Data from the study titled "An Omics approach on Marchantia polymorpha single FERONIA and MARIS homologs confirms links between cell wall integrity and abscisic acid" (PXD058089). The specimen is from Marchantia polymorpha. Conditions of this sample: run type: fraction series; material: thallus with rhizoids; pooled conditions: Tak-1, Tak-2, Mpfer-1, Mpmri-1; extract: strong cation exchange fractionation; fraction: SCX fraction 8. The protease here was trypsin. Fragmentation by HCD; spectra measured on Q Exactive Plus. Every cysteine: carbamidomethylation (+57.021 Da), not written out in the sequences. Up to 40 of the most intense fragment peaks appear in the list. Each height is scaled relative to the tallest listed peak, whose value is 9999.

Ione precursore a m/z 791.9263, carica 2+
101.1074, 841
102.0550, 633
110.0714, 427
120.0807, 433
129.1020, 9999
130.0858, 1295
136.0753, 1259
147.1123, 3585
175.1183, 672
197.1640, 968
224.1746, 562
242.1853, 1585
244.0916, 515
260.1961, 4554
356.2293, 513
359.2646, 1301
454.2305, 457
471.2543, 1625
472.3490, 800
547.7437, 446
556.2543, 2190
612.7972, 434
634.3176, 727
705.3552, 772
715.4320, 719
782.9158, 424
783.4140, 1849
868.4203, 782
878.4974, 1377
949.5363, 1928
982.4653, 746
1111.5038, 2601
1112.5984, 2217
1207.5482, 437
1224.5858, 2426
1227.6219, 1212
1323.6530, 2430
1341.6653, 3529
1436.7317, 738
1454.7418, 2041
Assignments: y1-H2O+ at 129.1020, y2+ at 260.1961, y1+ at 147.1123, y11+ at 1341.6653, b9+ at 1111.5038, b11+ at 1323.6530, b10+ at 1224.5858, y9+ at 1112.5984, b9++ at 556.2543, y12+ at 1454.7418, y8+ at 949.5363, prec-NH3++ at 783.4140, b4+ at 471.2543, b2+ at 242.1853, y7+ at 878.4974, y3+ at 359.2646, y1-NH3+ at 130.0858, immonium Y at 136.0753, y10+ at 1227.6219, a1+ at 101.1074, y4+ at 472.3490, b7+ at 868.4203, b6+ at 705.3552, b8+ at 982.4653, b12+ at 1436.7317, b5+ at 634.3176, y6+ at 715.4320, immonium E at 102.0550, b2-H2O+ at 224.1746, internal NE at 244.0916, b3+ at 356.2293, b4-NH3+ at 454.2305, b9-NH3++ at 547.7437, b10++ at 612.7972, prec-H2O++ at 782.9158
ID: KLNDYAYNELVLK
Estimated probability: 99%
Other contenders: nothing close
PTMs: none | Backbone bonds with an ion: 12 of 12 | Observed mass: 1581.838 Da